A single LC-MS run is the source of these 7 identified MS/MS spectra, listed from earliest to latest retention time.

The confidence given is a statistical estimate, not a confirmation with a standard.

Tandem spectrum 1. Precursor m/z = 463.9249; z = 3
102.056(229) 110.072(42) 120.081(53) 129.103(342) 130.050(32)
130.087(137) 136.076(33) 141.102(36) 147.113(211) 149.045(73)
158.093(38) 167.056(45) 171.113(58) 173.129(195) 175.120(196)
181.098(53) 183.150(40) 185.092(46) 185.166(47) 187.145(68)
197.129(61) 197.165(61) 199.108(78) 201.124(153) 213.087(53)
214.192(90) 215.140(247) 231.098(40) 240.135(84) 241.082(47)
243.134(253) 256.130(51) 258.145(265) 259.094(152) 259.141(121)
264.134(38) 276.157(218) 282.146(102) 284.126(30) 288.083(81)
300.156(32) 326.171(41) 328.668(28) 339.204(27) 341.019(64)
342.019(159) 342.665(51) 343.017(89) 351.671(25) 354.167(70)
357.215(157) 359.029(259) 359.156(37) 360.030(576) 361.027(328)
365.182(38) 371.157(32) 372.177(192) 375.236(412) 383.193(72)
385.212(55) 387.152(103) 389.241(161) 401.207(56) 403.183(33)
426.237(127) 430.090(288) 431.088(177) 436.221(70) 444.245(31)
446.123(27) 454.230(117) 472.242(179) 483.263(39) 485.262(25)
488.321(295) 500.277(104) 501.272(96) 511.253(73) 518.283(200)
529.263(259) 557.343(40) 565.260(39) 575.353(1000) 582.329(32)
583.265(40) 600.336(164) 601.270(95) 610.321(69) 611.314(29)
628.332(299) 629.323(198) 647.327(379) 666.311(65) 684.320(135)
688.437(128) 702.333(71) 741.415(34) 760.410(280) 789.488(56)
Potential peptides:
  PTTTAETLSLVTR (confidence 99%)
Labelled peaks: {"102.056": "immonium E", "158.093": "y1-NH3", "171.113": "a2", "175.120": "y1", "181.098": "b2-H2O", "199.108": "b2", "259.141": "y2-NH3", "282.146": "b3-H2O", "300.156": "b3", "375.236": "y3", "383.193": "b4-H2O", "401.207": "b4", "403.183": "int. TTAE", "444.245": "a5", "454.230": "b5-H2O", "472.242": "b5", "488.321": "y4", "557.343": "y5-H2O", "575.353": "y5", "684.320": "b7-H2O", "688.437": "y6", "702.333": "b7", "789.488": "y7"}

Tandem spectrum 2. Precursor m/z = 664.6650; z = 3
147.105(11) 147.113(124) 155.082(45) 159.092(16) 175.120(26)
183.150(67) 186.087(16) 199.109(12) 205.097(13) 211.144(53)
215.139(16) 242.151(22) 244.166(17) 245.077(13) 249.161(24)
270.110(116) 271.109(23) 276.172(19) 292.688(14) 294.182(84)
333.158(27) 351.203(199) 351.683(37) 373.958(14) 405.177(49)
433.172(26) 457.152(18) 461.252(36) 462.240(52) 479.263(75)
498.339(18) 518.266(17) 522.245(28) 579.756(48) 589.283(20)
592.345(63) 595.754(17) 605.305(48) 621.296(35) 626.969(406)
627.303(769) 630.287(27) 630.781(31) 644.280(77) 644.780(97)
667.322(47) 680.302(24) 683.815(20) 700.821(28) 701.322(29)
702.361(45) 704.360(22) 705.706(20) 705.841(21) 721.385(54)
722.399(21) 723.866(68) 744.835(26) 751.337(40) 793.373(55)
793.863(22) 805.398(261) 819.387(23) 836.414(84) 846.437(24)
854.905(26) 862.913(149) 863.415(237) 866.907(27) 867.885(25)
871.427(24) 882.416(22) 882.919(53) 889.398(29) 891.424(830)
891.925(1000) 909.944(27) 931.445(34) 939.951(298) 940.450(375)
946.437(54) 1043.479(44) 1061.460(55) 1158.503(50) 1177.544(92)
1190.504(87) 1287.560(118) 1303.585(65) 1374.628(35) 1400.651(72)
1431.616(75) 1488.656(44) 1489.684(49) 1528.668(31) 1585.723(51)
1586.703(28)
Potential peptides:
  LPGDYLRPEDDEIQGFK (confidence 99%)
Labelled peaks: {"147.113": "y1", "155.082": "int. PG", "183.150": "a2", "186.087": "int. QG", "205.097": "int. GF", "211.144": "b2", "242.151": "int. IQ", "245.077": "int. ED", "270.110": "int. PGD", "276.172": "y2-H2O", "294.182": "y2", "333.158": "int. QGF", "351.203": "y3", "433.172": "int. PGDY", "461.252": "y4-H2O", "462.240": "y4-NH3", "479.263": "y4", "592.345": "y5", "626.969": "y16+++", "627.303": "y16+++ isotope", "667.322": "y11++", "700.821": "b12++", "701.322": "b12++ isotope", "702.361": "int. PGDYLR", "704.360": "y6-NH3", "721.385": "y6", "723.866": "y12++", "805.398": "y13++", "819.387": "y7-NH3", "836.414": "y7", "862.913": "y14++", "863.415": "y14++ isotope", "882.416": "y15-H2O++", "891.424": "y15++", "891.925": "y15++ isotope", "931.445": "y16-NH3++", "939.951": "y16++", "940.450": "y16++ isotope", "1177.544": "y10"}

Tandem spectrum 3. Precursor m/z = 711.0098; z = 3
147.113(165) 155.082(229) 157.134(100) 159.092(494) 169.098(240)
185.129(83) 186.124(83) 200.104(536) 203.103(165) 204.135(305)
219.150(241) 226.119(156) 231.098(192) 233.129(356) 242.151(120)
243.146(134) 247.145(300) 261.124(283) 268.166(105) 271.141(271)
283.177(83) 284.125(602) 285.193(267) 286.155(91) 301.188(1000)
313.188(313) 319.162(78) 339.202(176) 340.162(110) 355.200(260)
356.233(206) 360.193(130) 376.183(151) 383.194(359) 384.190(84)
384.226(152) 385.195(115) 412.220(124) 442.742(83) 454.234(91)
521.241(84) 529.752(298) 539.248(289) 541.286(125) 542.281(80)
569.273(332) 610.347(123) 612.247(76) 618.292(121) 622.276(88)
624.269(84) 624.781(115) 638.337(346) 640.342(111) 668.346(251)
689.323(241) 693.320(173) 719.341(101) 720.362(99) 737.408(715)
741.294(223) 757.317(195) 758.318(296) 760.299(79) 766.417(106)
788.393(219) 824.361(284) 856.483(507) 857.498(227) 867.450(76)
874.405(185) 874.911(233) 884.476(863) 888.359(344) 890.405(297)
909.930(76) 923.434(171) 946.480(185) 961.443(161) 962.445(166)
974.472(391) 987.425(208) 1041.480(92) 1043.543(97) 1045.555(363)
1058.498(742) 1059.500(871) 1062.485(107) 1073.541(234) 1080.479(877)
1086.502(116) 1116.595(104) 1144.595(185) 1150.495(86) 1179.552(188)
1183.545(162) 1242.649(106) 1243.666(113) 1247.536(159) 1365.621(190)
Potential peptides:
  NNRPGVVFPYVMAM[Oxidation]YGDGK (confidence 95%)
Labelled peaks: {"147.113": "y1", "186.124": "y2-H2O", "204.135": "y2", "261.124": "y5-H2O++", "319.162": "y3", "360.193": "int. PYV", "376.183": "y4", "385.195": "b3", "442.742": "b8++", "521.241": "y5-H2O", "539.248": "y5", "610.347": "a6", "638.337": "b6", "693.320": "y7-CH4SO", "737.408": "b7", "757.317": "y7", "824.361": "y8-CH4SO", "856.483": "a8", "867.450": "b8-NH3", "884.476": "b8", "888.359": "y8", "923.434": "y9-CH4SO", "987.425": "y9", "1086.502": "y10-CH4SO", "1116.595": "a10", "1144.595": "b10", "1150.495": "y10", "1183.545": "y11-CH4SO", "1243.666": "b11", "1247.536": "y11"}

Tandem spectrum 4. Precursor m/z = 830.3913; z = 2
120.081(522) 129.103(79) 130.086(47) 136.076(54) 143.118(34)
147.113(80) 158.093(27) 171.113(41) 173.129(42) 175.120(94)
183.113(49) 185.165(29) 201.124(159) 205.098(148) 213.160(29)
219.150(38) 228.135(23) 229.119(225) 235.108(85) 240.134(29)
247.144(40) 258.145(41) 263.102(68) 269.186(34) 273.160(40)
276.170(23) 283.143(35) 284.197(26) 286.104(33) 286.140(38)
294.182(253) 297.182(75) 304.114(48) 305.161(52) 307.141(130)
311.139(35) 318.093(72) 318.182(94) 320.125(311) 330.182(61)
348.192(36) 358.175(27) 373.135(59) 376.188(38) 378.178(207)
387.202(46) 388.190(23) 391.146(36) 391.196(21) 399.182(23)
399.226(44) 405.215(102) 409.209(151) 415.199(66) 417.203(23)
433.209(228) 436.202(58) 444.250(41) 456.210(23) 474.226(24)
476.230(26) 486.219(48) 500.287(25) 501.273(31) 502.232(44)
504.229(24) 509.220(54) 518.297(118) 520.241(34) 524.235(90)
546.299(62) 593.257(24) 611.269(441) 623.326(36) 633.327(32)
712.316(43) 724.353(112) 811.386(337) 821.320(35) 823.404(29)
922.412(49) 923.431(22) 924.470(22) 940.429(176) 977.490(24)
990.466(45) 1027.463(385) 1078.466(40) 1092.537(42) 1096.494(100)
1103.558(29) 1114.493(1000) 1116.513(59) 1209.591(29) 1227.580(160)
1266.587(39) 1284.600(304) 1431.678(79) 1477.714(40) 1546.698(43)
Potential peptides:
  LDFGLSSESISDDFK (confidence 99%)
Labelled peaks: {"120.081": "immonium F", "129.103": "y1-H2O", "130.086": "y1-NH3", "143.118": "int. GL-CO", "147.113": "y1", "171.113": "int. GL", "201.124": "a2", "205.098": "int. FG", "229.119": "b2", "235.108": "int. DF-CO", "240.134": "int. GLS-H2O", "258.145": "int. GLS", "263.102": "int. DF", "276.170": "y2-H2O", "286.104": "int. SSE-H2O", "294.182": "y2", "304.114": "int. SSE", "318.093": "int. SDD", "318.182": "int. FGL", "320.125": "int. DFG", "348.192": "a3", "358.175": "b3-H2O", "376.188": "b3", "391.146": "int. SSES", "391.196": "y3-H2O", "405.215": "a4", "409.209": "y3", "415.199": "b4-H2O", "433.209": "b4", "518.297": "a5", "524.235": "y4", "546.299": "b5", "593.257": "y5-H2O", "611.269": "y5", "633.327": "b6", "724.353": "y6", "811.386": "y7", "922.412": "y8-H2O", "940.429": "y8", "1027.463": "y9", "1114.493": "y10", "1227.580": "y11", "1266.587": "y12-H2O", "1284.600": "y12", "1431.678": "y13", "1546.698": "y14"}

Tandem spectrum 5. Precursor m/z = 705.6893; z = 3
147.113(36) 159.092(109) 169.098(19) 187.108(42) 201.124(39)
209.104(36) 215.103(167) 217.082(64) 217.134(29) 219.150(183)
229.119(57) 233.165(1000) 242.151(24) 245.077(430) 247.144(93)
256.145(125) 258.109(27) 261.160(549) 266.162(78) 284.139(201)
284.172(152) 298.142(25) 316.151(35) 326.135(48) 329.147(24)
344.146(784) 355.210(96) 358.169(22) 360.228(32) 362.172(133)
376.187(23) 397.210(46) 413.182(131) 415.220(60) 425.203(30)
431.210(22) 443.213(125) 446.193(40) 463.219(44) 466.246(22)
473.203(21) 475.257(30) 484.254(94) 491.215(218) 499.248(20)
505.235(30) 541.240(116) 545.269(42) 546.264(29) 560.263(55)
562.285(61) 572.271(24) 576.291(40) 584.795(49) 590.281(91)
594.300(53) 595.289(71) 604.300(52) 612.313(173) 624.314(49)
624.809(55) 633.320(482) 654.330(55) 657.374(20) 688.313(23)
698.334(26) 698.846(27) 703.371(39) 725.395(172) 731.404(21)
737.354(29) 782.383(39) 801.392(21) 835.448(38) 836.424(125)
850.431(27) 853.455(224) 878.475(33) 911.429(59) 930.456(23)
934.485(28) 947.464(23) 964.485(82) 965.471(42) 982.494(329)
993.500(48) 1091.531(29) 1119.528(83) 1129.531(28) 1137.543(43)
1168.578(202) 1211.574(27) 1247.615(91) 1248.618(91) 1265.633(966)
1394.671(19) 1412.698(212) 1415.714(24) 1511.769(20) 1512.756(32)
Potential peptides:
  IFVDEVFPWEQIQEAHK (confidence 99%)
Labelled peaks: {"147.113": "y1", "159.092": "immonium W", "187.108": "int. VD-CO", "201.124": "int. EV-CO", "209.104": "int. AH", "215.103": "int. VD", "217.082": "int. DE-CO", "219.150": "int. FV-CO", "229.119": "int. EV", "233.165": "a2", "242.151": "int. QI", "245.077": "int. DE", "247.144": "int. FV", "256.145": "int. PW-CO", "258.109": "int. EQ", "261.160": "b2", "266.162": "y2-H2O", "284.139": "int. PW", "284.172": "y2", "326.135": "int. VDE-H2O", "329.147": "int. QEA", "344.146": "int. VDE", "355.210": "y3", "360.228": "b3", "362.172": "int. FVD", "376.187": "int. EVF", "413.182": "int. PWE", "431.210": "int. FPW", "443.213": "int. VDEV", "466.246": "y4-H2O", "475.257": "b4", "484.254": "y4", "491.215": "int. FVDE", "541.240": "int. PWEQ", "584.795": "y9++", "594.300": "y5-H2O", "595.289": "y5-NH3", "604.300": "b5", "612.313": "y5", "624.314": "y10-H2O++", "624.809": "y10-NH3++", "633.320": "y10++", "654.330": "int. PWEQI", "698.334": "y11-NH3++", "703.371": "b6", "725.395": "y6", "782.383": "int. PWEQIQ", "835.448": "y7-H2O", "836.424": "y7-NH3", "850.431": "b7", "853.455": "y7", "964.485": "y8-H2O", "965.471": "y8-NH3", "982.494": "y8", "1168.578": "y9", "1247.615": "y10-H2O", "1248.618": "y10-H2O isotope", "1265.633": "y10", "1412.698": "y11", "1511.769": "y12"}

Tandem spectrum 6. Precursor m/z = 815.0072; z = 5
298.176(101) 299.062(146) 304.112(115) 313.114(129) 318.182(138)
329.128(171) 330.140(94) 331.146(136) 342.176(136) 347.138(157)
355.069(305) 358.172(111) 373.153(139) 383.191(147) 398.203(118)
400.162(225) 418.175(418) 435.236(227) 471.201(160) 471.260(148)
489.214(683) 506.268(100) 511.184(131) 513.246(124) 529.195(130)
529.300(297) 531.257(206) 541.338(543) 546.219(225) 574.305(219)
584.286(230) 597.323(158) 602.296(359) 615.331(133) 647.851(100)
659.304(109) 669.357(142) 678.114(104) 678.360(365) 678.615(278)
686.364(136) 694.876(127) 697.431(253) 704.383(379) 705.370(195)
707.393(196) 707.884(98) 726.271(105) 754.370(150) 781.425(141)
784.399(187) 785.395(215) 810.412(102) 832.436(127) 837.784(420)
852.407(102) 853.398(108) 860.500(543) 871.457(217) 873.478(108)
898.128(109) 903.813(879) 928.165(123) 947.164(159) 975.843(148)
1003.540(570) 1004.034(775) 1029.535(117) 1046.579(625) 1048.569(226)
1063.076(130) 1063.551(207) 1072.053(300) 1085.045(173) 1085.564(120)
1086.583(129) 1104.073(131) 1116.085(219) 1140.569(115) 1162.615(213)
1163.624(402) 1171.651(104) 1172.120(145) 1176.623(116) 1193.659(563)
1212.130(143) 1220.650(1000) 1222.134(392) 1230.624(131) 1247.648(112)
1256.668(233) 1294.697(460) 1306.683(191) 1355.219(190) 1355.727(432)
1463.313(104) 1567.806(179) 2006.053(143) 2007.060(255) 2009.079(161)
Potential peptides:
  ASGMAAISESNQSGAPTAPLSHPLIDSWTFWYRPPISK (confidence 90%)
Labelled peaks: {"298.176": "int. PLS", "304.112": "int. SES", "329.128": "b4-H2O", "330.140": "int. SNQ", "331.146": "int. GMAA", "347.138": "b4", "400.162": "b5-H2O", "418.175": "b5", "435.236": "int. PLSH", "471.201": "b6-H2O", "489.214": "b6", "541.338": "y5", "574.305": "a7", "584.286": "b7-H2O", "597.323": "y9++", "602.296": "b7", "647.851": "y10++", "669.357": "y16+++", "697.431": "y6", "784.399": "y12++", "837.784": "y21+++", "860.500": "y7", "871.457": "y22+++", "903.813": "y23+++", "1003.540": "y16++", "1004.034": "y16++ isotope", "1046.579": "y8", "1063.551": "y17-NH3++", "1072.053": "y17++", "1172.120": "y19++", "1176.623": "y9-NH3", "1193.659": "y9", "1212.130": "y20-NH3++", "1220.650": "y20++", "1247.648": "y21-NH3++", "1294.697": "y10", "1306.683": "y22++", "1355.219": "y23++", "1355.727": "y23++ isotope", "1567.806": "y12", "2006.053": "y16", "2007.060": "y16 isotope"}

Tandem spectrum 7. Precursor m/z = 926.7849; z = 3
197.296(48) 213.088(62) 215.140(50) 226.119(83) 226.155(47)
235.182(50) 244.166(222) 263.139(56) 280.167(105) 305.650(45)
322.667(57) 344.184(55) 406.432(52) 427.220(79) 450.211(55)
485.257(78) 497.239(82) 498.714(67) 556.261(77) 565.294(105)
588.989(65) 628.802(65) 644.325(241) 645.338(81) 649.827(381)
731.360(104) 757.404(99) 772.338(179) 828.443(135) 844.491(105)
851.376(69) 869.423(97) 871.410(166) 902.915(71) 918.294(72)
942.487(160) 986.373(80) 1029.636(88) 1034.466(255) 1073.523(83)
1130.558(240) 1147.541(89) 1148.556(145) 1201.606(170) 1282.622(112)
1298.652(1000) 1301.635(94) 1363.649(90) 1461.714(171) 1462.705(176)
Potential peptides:
  GIPSLEETDVYLYPAGMNAIFNAHR (confidence 90%)
Labelled peaks: {"226.119": "int. PAG", "263.139": "int. VY", "322.667": "y5++", "427.220": "int. PSLE", "556.261": "int. PSLEE", "644.325": "y5", "649.827": "y12++", "731.360": "y13++", "757.404": "y6", "828.443": "y7", "869.423": "y15++", "942.487": "y8", "1073.523": "y9", "1130.558": "y10", "1147.541": "y20-NH3++", "1201.606": "y11", "1298.652": "y12", "1461.714": "y13", "1462.705": "b13-H2O"}

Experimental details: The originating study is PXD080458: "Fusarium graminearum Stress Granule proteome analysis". Species: Fusarium graminearum. Stress granule-enriched fraction separated by SDS-PAGE; bands excised and trypsin digested; EASY-nLC-1000 with PepMap C18, 90 min gradient; Q Exactive, positive mode, data-dependent top-10 HCD. Sample conditions: extract: stress granule-enriched fraction. The digesting enzyme was trypsin. Instrument used: Q Exactive.